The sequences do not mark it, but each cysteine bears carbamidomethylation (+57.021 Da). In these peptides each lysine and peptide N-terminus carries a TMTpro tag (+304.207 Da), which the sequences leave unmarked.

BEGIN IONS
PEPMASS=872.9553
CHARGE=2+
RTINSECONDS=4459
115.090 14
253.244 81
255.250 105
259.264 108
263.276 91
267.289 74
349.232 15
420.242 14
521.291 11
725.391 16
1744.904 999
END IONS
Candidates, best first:
* DTPSVSEPEVPQR [90%]
Calculated mass: 1743.8964 Da; Matched intensity: 68%; Bonds covered: 3 of 12; Protein: Condensin complex subunit 1 (Ncapd2, A0A9J7GFE8); Protein positions: 589-601; Precursor neutral mass: 1743.896 Da; Residues the ladder does not order: P3-E7, P8-R13
Matched peaks:
m/z 420.242: b1
m/z 521.291: b2
m/z 725.391: y6
m/z 1744.904: prec

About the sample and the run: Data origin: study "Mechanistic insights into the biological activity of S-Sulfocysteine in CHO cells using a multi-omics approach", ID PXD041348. The analysed material came from Cricetulus griseus. Recorded for this sample: run type: fraction series; strain: CHO-K1 GS; material: cells; extract: tryptic peptides, high pH reversed-phase fraction; fraction: fraction 1. Proteolytic enzyme: trypsin. Data were collected on timsTOF Pro.